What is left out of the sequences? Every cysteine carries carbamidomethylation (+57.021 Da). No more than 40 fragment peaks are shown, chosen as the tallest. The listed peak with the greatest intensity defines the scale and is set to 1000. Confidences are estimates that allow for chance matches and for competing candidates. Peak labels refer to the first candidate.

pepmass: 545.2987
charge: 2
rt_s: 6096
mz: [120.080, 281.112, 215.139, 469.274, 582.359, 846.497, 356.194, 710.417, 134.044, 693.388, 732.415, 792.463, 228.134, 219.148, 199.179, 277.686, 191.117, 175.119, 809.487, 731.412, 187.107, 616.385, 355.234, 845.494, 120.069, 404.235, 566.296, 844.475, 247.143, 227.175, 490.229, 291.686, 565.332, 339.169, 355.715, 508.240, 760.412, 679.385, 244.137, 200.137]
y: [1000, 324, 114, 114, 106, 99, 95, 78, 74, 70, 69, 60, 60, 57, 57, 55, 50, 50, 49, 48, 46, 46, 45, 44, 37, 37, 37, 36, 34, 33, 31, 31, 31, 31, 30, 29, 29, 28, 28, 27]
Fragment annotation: 134.044 = y1 +D, 281.112 = y2 +F, 508.240 = y4 +QV, 227.175 = b2 +IL, 355.234 = b3 +Q, 469.274 = b4 +N, 582.359 = b5 +I, 710.417 = b6 +Q, 809.487 = b7 +V, 490.229 = y4-H2O, 565.332 = b5-NH3, 693.388 = b6-NH3, 792.463 = b7-NH3, 199.179 = a2, 200.137 = int NI-CO, 219.148 = int VF-CO, 228.134 = int NI, 247.143 = int VF, 356.194 = int LQN, 120.080 = imm F
Hits:
1. ILQNIQVFD (prob. 0.99)
Modifications: none; Formula: C50H80N12O15; Calculated mass: 1088.5866 Da; Bond coverage: 7 of 8; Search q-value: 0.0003; Protein: Aldo-keto reductase family 1 member A1 (AKR1A1, O70473); Location: 269-277; Species: Cricetulus griseus; Cleavage: one end was not made by the enzyme

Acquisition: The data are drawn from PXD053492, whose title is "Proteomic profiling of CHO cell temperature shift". Taxonomy: Cricetulus griseus. The sample: strain: CHO-K1 (monoclonal antibody producing); material: cells; medium: SFM-II; treatment: temperature shift to 31 °C. Digest: trypsin. The peptide ions were fragmented by HCD; the mass spectrometer was Orbitrap Eclipse.